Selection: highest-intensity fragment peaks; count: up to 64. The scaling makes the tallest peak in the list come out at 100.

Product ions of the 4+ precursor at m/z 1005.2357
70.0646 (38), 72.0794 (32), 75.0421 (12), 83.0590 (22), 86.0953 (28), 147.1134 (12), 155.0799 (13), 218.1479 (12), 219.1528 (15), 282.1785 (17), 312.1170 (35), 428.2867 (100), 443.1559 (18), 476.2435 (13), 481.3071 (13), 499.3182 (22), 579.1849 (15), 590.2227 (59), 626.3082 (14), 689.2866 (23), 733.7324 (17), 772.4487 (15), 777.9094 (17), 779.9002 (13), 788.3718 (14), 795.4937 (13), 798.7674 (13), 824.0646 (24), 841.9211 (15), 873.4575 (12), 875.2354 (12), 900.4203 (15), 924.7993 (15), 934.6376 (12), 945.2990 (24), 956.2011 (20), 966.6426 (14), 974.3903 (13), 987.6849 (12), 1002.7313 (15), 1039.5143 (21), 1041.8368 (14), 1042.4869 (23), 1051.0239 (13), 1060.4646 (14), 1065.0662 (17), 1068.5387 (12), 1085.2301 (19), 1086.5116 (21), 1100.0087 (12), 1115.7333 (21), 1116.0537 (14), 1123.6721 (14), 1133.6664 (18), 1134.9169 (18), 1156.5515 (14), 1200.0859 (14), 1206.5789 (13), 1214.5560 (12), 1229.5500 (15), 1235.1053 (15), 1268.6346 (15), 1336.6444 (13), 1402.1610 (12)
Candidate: [Formyl]-DAPMFVVGVNEHEYKPELDIVSNASC[Carbamidomethyl]TTNC[Carbamidomethyl]LAPLAK, 0.40
What each peak is:
147.1134: y1
218.1479: y2
428.2867: y4
499.3182: y5
772.4487: y7
1268.6346: y34(3+)
312.1170: b3
443.1559: b4
590.2227: b5
689.2866: b6
788.3718: b7
1042.4869: b18(2+)
1100.0087: b19(2+)
1156.5515: b20(2+)
282.1785: internal LAP
70.0646: imm P
72.0794: imm V
86.0953: imm L/I

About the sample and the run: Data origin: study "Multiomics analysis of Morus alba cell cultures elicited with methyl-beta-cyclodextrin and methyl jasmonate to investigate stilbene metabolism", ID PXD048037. The material is from Morus alba. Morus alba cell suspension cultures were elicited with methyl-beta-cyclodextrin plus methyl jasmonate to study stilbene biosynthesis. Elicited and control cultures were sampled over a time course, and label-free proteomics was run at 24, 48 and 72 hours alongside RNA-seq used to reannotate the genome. Conditions of this sample: material: suspension culture cells; extract: total protein, phenol extraction, tryptic digest; time: 48 h. The digest was prepared with trypsin. Acquired on 6550 iFunnel Q-TOF LC/MS with CID.